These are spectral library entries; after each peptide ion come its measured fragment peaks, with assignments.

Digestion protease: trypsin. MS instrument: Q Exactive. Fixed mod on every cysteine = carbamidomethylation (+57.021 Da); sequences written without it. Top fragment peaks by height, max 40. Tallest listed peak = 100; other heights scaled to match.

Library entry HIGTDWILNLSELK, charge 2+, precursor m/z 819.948
120.081 23
129.102 15 y1-H2O
130.086 11 y1-NH3
147.113 14 y1
175.119 16
178.134 13
198.553 14
223.156 86 a2
235.108 60
251.151 49 b2
260.088 15
260.197 12 y2
263.103 43
317.177 11
431.144 13
475.264 12
524.251 13 b5
589.356 21 y5
645.369 74
703.402 23 y6
710.325 12 b6
816.485 27 y7
823.412 32 b7
831.448 100
936.496 19 b8
944.532 19
945.540 41
951.531 30
1050.537 26 b9
1059.559 14
1060.562 45
1093.560 11
1094.567 41
1115.643 13 y9
1189.603 26
1304.641 23
1375.663 24
1380.699 11
1388.745 76 y12
1563.374 17
P(correct): 99%

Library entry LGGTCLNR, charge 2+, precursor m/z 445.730
112.087 3 Imm-R-NH3
113.071 3
129.102 3
133.043 6 Imm-C(cam)
143.082 4
143.118 6 a2
149.045 7
158.092 5 y1-NH3
167.055 27
170.093 3
171.076 4
171.113 12 b2
175.119 17 y1
188.103 7
198.087 7 internal-GGT-H2O
216.098 5 internal-GGT
225.043 9
228.135 6 b3
246.128 4
246.156 31
272.135 5 y2-NH3
289.161 7 y2
301.097 3
341.017 6
342.998 9
351.671 4 y6-H2O 2+
359.029 89
391.232 4
402.246 12 y3
462.231 5
545.246 4 y4-NH3
562.276 22 y4
575.316 15
663.322 5 y5
674.383 10
720.347 27 y6
759.356 7 y7-H2O
760.347 6 y7-NH3
761.372 3
777.368 100 y7
P(correct): 99%

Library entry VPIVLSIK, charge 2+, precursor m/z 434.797
69.071 6
72.082 10 Imm-V
80.519 2
80.525 3
84.082 4 Imm-K-NH3
86.097 100 Imm-L/I
110.072 2
120.081 33
129.103 8 y1-H2O
130.087 4 y1-NH3
136.076 4
139.124 11
143.118 4
147.113 9 y1
171.113 4
173.129 5
175.120 2
183.150 4
185.166 2
199.181 3
199.326 3
205.097 4
211.144 4
233.165 3
243.134 6
261.161 2
294.182 4
310.177 18
318.182 9
351.207 4
421.208 9
439.219 4
447.223 5
505.322 6
552.304 8
559.380 6 y5
672.471 3 y6
699.373 5
756.393 23
769.520 6 y7
P(correct): 98%

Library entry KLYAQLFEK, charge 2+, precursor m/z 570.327
101.069 14 Imm-Q
101.107 6 a1
102.055 5 Imm-E
104.053 3
110.072 8
120.081 22 Imm-F
129.102 100 y1-H2O
130.086 15 y1-NH3
136.076 17 Imm-Y
143.117 3
147.112 20 y1
175.118 2
197.165 9
200.102 11 internal-AQ
207.113 2 internal-YA-CO
224.175 5 b2-H2O
225.159 2 b2-NH3
233.164 3 internal-LF-CO
235.107 4 internal-YA
240.133 5
242.149 3 internal-QL
242.184 5 b2
249.159 5
258.144 14 y2-H2O
261.158 4 internal-LF
276.155 5 y2
277.120 2
313.185 7 internal-AQL
363.165 16 internal-YAQ
390.202 3 internal-LFE
423.226 14 y3
448.258 2
476.249 6 internal-LYAQ
536.303 7 y4
553.300 10
587.316 3 b5-NH3
717.434 2 b6
735.398 9 y6
898.469 25 y7
1011.547 7 y8
P(correct): 99%

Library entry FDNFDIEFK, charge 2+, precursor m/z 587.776
84.081 7 Imm-K-NH3
86.097 17 Imm-L/I
87.056 4 Imm-N
88.040 2 Imm-D
110.072 3
120.081 100 Imm-F
129.102 10 y1-H2O
130.087 5 y1-NH3
136.076 4
147.113 10 y1
191.118 4
198.656 3
201.124 12 internal-DI-CO
205.102 4
217.097 15
229.119 4 internal-DI
230.078 5 internal-DN
234.124 3 internal-NF-CO
235.108 16 a2
243.135 3 internal-IE
262.119 6 internal-NF
263.103 14 b2
276.172 2 y2-H2O
294.182 21 y2
317.176 2
358.160 4 internal-DIE
360.119 2 b3-NH3
377.146 11 b3
405.214 15 y3-H2O
423.224 8 y3
475.146 4
492.174 4 internal-DNFD
505.230 3 internal-FDIE
536.309 13 y4
651.337 11 y5
798.405 8 y6
895.423 2 y7-NH3
912.447 10 y7
1010.450 5 y8-NH3
1027.475 7 y8
P(correct): 99%